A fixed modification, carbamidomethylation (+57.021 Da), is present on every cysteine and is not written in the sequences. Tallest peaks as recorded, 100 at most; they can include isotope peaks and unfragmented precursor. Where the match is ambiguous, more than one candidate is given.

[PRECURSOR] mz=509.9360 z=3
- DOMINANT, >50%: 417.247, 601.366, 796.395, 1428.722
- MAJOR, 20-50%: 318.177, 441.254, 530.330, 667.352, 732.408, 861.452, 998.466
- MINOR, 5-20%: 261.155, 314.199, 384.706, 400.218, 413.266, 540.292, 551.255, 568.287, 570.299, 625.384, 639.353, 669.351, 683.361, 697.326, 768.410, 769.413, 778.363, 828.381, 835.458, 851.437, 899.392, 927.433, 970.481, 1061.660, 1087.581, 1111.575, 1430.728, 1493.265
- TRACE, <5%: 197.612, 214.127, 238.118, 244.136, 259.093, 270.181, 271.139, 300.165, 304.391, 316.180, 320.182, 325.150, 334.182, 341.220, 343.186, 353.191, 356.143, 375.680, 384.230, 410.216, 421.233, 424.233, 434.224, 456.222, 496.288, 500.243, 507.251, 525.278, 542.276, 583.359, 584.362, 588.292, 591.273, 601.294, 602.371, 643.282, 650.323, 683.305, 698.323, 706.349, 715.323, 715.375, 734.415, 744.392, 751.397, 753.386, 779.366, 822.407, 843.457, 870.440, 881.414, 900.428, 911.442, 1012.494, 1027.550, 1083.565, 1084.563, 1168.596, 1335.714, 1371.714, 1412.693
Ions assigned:
y2+ 261.155
y3+ 318.177
y4+ 417.247
y5+ 530.330
y6+ 601.366
y7+ 732.408
y8+ 861.452
y12+ 1371.714
y13+ 1428.722
b4+ 441.254
b6+ 667.352
b6++ 334.182
b7+ 796.395
b8+ 927.433
b9+ 998.466
b10+ 1111.575
y3-H2O+ 300.165
y4-NH3+ 400.218
y7-NH3+ 715.375
y13-NH3++ 706.349
b4-NH3+ 424.233
b6-NH3+ 650.323
a6+ 639.353
a9+ 970.481
a10+ 1083.565
int. EE 259.093
int. IVG 270.181
int. VGN 271.139
int. AIVG 341.220
int. PEE 356.143
y6+ iso1 602.371
Putative IDs:
1. VGRQPEEMAIVGNK (0.99)
Chemical formula: C64H110N20O21S | Calculated mass: 1526.7875 Da | Intensity explained: 63% | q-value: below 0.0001 | Stretches of unproven order: R3-Q4, P5-E6, N13-K14

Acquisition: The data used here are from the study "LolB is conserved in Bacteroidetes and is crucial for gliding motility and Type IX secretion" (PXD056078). The sample was prepared from Flavobacterium johnsoniae. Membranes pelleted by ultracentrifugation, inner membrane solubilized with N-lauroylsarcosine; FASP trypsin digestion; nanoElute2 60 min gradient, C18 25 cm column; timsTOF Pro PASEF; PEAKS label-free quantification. Cleavage enzyme: trypsin. Measured on timsTOF Pro.